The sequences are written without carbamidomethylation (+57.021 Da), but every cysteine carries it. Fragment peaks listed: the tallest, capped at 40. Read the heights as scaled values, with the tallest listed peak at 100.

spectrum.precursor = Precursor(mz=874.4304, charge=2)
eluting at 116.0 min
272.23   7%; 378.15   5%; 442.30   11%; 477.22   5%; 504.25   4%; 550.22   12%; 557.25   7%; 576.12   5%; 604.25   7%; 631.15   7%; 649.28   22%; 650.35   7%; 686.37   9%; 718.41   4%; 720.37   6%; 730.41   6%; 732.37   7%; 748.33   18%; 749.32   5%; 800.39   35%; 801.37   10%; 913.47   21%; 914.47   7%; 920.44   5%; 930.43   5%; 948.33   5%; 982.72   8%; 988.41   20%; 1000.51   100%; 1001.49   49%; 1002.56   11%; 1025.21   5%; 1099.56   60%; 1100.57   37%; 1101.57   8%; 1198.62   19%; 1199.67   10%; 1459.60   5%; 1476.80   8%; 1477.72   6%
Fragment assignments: 1000.51 is y9, 1099.56 is y10, 1001.49 is y9 M+1, 1100.57 is y10 M+1, 800.39 is y7, 649.28 is b6, 913.47 is y8, 1198.62 is y11, 748.33 is b7, 550.22 is b5, 442.30 is y4, 1199.67 is y11 M+1, 801.37 is y7 M+1, 686.37 is y6, 1476.80 is y13, 631.15 is b6-H2O, 557.25 is y5, 650.35 is b6 M+1, 914.47 is y8 M+1, 1477.72 is y13 M+1, 730.41 is b7-H2O, 720.37 is a7, 749.32 is b7 M+1, 920.44 is a9, 930.43 is b9-H2O, 948.33 is b9
Best hit: VGDDYVVSLNEDGLPR, probability 0.99
Modifications: none
Formula: C75H118N20O28
Calculated mass: 1746.8424 Da
Matched intensity: 83%
Bond coverage: 9 of 15
Neutral mass: 1746.846 Da
Order taken from the database: V1-D3, D4-Y5, G13-R16

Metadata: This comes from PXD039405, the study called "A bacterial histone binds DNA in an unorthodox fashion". Digestion was done with trypsin. Note that fragmentation was by CID. Fragment m/z values are accurate only to about 0.5.